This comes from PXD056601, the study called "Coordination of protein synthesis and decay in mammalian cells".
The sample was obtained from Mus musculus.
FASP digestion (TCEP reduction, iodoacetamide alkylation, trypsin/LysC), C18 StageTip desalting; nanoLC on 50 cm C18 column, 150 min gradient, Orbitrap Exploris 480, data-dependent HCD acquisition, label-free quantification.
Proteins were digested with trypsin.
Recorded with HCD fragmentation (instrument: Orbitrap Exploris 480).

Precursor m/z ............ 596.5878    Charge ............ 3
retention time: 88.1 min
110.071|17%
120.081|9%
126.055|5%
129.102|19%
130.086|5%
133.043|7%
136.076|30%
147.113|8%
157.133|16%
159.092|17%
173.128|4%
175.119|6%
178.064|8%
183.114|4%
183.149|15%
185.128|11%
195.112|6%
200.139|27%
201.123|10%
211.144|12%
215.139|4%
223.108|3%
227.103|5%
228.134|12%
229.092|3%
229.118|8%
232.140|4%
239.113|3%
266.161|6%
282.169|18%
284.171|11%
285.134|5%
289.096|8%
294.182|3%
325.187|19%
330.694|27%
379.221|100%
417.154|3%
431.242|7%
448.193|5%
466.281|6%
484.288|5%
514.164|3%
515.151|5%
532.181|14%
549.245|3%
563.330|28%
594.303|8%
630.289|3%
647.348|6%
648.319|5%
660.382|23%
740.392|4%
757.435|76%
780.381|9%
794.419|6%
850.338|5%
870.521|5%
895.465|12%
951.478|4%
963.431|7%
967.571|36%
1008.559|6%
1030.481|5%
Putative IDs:
* C(cam)QQDPESYWYFHK, probability 0.99
Mass error: +0.3 ppm; Cleavages seen: 9 of 12; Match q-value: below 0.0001; From protein: MMS19 nucleotide excision repair protein homolog (Mms19, Q9D071); Location: 610-622; Neutral mass: 1786.742 Da
Explained peaks: immonium Y at 136.076, y1-H2O at 129.102, immonium W at 159.092, immonium H at 110.071, b4 at 532.181, y2 at 284.171, immonium F at 120.081, y5 at 780.381, b2 at 289.096, y1 at 147.113, y4 at 594.303, y3 at 431.242, a1 at 133.043, y2-H2O at 266.161, y1-NH3 at 130.086, y7 at 1030.481, b4-NH3 at 515.151, b3 at 417.154
Another precursor seems to contribute: ALLTFYHVTK (2+), giving b2 at 185.128, y4 at 484.288, y5 at 647.348, y6 at 794.419, y7 at 895.465